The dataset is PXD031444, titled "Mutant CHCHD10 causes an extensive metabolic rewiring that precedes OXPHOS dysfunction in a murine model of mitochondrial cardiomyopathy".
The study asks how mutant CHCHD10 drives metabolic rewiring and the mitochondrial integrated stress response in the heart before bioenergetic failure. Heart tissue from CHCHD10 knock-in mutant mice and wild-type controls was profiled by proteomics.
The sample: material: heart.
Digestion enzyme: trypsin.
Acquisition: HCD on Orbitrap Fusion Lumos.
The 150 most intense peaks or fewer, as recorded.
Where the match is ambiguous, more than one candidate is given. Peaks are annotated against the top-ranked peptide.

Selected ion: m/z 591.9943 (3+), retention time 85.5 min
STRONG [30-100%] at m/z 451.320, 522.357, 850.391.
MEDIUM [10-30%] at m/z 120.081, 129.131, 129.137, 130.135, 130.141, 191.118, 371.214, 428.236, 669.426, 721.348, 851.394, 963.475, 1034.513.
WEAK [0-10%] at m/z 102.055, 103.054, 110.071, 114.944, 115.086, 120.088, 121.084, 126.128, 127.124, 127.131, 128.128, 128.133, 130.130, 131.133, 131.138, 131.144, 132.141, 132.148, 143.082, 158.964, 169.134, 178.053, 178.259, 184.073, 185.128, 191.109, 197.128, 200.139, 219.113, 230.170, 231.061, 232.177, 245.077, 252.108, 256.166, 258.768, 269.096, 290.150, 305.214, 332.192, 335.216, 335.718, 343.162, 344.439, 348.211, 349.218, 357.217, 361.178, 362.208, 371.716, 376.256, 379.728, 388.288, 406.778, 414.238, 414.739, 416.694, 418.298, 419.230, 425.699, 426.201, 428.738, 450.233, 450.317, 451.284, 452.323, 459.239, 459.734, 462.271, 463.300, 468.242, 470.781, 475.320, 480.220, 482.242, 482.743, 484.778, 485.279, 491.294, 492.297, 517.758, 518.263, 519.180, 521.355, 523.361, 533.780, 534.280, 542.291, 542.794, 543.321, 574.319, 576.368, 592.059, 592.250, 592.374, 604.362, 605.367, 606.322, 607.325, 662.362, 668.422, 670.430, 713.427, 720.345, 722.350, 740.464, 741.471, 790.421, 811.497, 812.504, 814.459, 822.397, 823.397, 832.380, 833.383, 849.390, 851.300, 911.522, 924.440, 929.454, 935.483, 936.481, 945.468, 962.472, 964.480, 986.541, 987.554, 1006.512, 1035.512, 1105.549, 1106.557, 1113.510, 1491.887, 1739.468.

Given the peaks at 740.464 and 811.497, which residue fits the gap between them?
Here the gap is 71.033, a match for alanine (A) with its residue mass of 71.037.

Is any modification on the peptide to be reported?
Yes, the peptide bears a TMTpro tag on the N-terminus and a TMTpro tag on K10.

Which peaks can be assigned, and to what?
451.320 [y(1) +K[+304.2071]], 522.357 [y(2) +A], 669.426 [y(3) +F], 335.216 [y(3)^2+], 740.464 [y(4) +A], 811.497 [y(5) +A], 491.294 [b(1) +[+304.2071]-W], 606.322 [b(2) +D], 721.348 [b(3) +D], 850.391 [b(4) +E], 963.475 [b(5) +L], 1034.513 [b(6) +A], 1105.549 [b(7) +A], 832.380 [b(4)-18], 945.468 [b(5)-18], 463.300 [a(1)], 822.397 [a(4)], 935.483 [a(5)], 1006.512 [a(6)], 115.086 [int. AA-28], 143.082 [int. AA], 185.128 [int. LA], 191.118 [int. AF-28], 219.113 [int. AF], 231.061 [int. DD], 245.077 [int. DE], 256.166 [int. LAA], 290.150 [int. AAF], 102.055 [imm. E], 120.081 [imm. F], 305.214 [tag ion], 126.128 [tag reporter], 127.124 [tag reporter], 127.131 [tag reporter], 128.128 [tag reporter], 128.133 [tag reporter], 129.131 [tag reporter], 129.137 [tag reporter], 130.130 [tag reporter], 130.135 [tag reporter], 130.141 [tag reporter], 131.133 [tag reporter], 131.138 [tag reporter], 131.144 [tag reporter], 132.141 [tag reporter], 132.148 [tag reporter], 121.084 [imm. F 13C], 335.718 [y(3)^2+ 13C], 452.323 [y(1) 13C], 492.297 [b(1) 13C], 523.361 [y(2) 13C], 607.325 [b(2) 13C], 670.430 [y(3) 13C], 722.350 [b(3) 13C], 741.471 [y(4) 13C], 812.504 [y(5) 13C], 823.397 [a(4) 13C], 833.383 [b(4)-18 13C], 851.394 [b(4) 13C], 936.481 [a(5) 13C], 964.480 [b(5) 13C], 1035.512 [b(6) 13C], 1106.557 [b(7) 13C]

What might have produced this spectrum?
[+304.2071]-WDDELAAFAK[+304.2071], 0.99

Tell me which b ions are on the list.
b1, b2, b3, b4, b5, b6 and b7.